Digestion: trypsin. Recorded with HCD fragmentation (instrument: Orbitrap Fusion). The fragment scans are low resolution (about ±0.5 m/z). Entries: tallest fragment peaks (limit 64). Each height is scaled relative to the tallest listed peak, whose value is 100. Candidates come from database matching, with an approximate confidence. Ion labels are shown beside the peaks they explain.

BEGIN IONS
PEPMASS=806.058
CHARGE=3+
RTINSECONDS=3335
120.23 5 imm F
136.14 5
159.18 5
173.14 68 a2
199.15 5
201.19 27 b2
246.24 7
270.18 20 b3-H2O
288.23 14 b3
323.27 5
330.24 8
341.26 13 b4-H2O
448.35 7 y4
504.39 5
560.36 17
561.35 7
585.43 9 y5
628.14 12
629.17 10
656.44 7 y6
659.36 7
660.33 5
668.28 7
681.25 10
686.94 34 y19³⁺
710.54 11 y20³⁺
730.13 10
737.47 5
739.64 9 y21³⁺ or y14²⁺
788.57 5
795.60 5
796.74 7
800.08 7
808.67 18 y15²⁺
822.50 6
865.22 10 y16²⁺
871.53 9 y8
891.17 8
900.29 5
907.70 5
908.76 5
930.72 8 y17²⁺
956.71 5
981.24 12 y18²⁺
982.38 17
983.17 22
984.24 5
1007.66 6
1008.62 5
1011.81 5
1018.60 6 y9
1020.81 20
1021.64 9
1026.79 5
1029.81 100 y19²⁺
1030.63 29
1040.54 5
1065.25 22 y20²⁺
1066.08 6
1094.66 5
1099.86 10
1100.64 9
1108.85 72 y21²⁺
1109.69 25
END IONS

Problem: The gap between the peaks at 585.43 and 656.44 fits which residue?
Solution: A gap of 71.01 fits alanine (A), residue mass 71.04.

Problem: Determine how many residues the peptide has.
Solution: Length: 23 residues.

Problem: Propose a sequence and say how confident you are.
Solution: SLSAPTMLHNSSGDFSQAHSTLK
Conf.: near certain

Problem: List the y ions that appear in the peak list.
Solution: y4, y5, y6, y8, y9, y15, y16, y17, y18, y19, y20 and y21.

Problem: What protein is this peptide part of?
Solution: E3 ubiquitin ligase TRAF3IP2 (TRAF3IP2, O43734), residues 55 to 77.